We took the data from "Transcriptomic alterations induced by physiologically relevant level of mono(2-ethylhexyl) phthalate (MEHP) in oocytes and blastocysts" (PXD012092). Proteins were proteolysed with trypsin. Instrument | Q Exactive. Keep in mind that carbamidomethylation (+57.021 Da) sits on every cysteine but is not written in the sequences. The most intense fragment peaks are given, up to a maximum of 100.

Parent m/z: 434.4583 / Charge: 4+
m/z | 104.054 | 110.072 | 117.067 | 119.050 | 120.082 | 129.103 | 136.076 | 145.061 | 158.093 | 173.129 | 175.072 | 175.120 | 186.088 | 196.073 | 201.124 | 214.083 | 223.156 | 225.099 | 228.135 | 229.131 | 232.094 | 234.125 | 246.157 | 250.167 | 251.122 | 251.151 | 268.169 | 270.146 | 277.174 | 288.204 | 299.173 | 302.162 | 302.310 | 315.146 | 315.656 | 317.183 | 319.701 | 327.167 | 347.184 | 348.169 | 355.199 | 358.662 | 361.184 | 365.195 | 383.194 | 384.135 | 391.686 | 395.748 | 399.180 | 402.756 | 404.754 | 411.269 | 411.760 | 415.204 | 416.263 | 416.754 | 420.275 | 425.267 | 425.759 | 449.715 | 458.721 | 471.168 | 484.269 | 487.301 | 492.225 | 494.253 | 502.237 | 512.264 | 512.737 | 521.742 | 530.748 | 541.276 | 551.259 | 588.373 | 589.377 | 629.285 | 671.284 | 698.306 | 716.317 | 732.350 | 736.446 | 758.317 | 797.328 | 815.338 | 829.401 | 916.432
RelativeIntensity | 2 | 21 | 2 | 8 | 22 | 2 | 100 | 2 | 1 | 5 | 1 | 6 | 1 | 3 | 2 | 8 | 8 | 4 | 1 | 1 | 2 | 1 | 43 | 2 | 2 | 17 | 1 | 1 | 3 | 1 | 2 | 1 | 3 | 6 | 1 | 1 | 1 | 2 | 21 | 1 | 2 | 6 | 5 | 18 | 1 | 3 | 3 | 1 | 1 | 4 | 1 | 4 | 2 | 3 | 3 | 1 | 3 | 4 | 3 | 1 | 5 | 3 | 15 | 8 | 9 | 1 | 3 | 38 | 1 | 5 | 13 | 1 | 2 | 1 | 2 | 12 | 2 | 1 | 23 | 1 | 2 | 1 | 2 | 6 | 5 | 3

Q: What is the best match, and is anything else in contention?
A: HLNFYGSSLSHMDAR, probability 99%

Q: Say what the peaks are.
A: 136.076 = imm Y, 246.157 = y2, 512.264 = b4, 716.317 = y6, 120.082 = imm F, 110.072 = imm H, 347.184 = b3-H2O, 365.195 = b3, 251.151 = b2, 484.269 = a4, 530.748 = y10++, 629.285 = y5, 492.225 = y4, 214.083 = internal GSS-H2O, 223.156 = a2, 358.662 = y6++, 175.120 = y1, 315.146 = y5++, 458.721 = y8++, 173.129 = internal SL-CO, 521.742 = y10-H2O++, 361.184 = y3, 829.401 = y7, 225.099 = internal SH, 502.237 = y9++, 415.204 = y7++, 384.135 = internal HMD, 471.168 = internal SHMD, 916.432 = y8, 201.124 = internal SL, 145.061 = internal GS, 232.094 = internal GSS, 104.054 = imm M, 117.067 = internal GS-CO, 449.715 = y8-H2O++, 494.253 = b4-H2O, 698.306 = y6-H2O, 229.131 = y2-NH3, 175.072 = internal SS, 732.350 = b6, 158.093 = y1-NH3, 228.135 = internal LN, 348.169 = b3-NH3

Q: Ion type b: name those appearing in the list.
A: b2, b3, b4 and b6.